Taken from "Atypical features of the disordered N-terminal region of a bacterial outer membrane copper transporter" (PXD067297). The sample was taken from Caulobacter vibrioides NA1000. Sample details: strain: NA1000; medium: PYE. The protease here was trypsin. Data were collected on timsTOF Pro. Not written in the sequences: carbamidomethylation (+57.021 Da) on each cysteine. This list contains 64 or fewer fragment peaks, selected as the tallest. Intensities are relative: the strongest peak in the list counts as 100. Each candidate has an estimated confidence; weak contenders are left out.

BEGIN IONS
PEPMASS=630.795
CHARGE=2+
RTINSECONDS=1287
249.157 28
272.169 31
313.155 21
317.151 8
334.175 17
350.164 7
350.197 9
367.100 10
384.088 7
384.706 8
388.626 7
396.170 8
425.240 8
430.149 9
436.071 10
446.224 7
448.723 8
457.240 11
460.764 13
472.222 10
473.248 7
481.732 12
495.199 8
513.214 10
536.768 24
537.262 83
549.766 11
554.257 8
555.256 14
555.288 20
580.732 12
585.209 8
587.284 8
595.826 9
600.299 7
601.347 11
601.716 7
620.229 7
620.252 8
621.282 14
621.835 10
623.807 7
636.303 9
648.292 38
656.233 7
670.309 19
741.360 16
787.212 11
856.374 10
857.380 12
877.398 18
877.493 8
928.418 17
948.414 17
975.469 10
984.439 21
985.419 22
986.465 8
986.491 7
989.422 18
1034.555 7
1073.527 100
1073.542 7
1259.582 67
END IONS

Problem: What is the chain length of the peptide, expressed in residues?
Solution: Number of residues: 12.

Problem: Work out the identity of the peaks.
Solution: 272.169 -> y2 | 249.157 -> a2 | 984.439 -> y10 | 555.288 -> y5 | 670.309 -> y6 | 989.422 -> b10 | 334.175 -> b3 | 741.360 -> y7 | 856.374 -> y8

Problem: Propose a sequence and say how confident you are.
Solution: YIGADADPADPR (0.99)